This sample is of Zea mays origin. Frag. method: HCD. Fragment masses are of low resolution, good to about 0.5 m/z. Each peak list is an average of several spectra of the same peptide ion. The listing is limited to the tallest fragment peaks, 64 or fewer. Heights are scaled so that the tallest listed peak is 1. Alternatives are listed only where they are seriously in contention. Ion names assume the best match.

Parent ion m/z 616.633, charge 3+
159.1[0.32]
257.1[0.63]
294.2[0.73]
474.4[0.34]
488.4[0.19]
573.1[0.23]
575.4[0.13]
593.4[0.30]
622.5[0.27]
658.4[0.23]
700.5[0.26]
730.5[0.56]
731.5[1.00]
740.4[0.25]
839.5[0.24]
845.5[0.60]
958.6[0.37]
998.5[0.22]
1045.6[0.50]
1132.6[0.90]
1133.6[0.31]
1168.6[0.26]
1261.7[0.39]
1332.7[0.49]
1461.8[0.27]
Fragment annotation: y2 at 294.2 | y5 at 593.4 | y6 at 730.5 | y7 at 845.5 | y8 at 958.6 | y9 at 1045.6 | y10 at 1132.6 | y11 at 1261.7 | y12 at 1332.7 | y13 at 1461.8 | y13++ at 731.5 | y5-H2O at 575.4 | y11-H2O++ at 622.5 | y15-H2O+++ at 573.1 | a4 or y13+++ at 488.4 | y10 isotope at 1133.6
Rank 1: IC(+57.02)IEAESSLDHEAVFK
How sure: 0.99
Other candidates: none close
Formula: C80H126N20O28S
Calculated mass: 1846.8771 Da
Backbone bonds with an ion: 10 of 15